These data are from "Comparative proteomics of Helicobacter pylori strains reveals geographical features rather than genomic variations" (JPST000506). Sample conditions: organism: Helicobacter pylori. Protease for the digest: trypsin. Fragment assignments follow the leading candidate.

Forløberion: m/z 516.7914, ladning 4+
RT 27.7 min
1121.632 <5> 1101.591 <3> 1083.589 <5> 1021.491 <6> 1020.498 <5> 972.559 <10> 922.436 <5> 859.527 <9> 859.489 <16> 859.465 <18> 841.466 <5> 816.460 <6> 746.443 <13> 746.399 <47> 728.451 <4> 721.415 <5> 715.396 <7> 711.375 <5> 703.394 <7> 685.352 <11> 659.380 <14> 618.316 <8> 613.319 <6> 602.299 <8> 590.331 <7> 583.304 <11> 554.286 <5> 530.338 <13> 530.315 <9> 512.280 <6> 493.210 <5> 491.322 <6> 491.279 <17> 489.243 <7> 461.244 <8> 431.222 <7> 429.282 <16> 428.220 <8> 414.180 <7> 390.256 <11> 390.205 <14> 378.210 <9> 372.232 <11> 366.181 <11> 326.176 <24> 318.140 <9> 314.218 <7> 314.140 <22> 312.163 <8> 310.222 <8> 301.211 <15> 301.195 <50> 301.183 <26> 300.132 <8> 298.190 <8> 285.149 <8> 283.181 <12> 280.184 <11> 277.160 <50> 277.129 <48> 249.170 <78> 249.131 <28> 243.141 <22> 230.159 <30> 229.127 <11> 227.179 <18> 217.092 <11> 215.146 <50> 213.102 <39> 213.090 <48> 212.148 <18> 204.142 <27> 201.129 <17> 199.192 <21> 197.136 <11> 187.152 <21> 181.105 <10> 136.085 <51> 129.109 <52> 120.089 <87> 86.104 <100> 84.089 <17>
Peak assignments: 204.142 = y2 +GK | 301.183 = y3 +P | 429.282 = y4 +K | 215.146 = y4^2+ | 530.338 = y5 +T | 659.380 = y6 +E | 746.399 = y7 +S | 859.489 = y8 +L | 972.559 = y9 +I | 1101.591 = y10 +E | 277.160 = b2 +YI | 491.279 = b4 +LT | 816.460 = b7 +PDI | 283.181 = y3-H2O | 841.466 = y8-H2O | 1083.589 = y10-H2O | 372.232 = b3-H2O | 685.352 = b6-H2O | 512.280 = precursor-H2O^4+ | 314.140 = internal TPD | 326.176 = internal PDI | 390.205 = internal IFE
Peptide call: YILTPDIFEILSETKPGK (confident, 99%)
Modified residues: none | Calculated mass: 2063.1191 Da | Mass error: +8.4 ppm | Backbone bonds with an ion: 12 of 17 | Observed mass: 2063.136 Da | Order not shown by the fragments: Y1-I2, L3-T4, P5-I7, G17-K18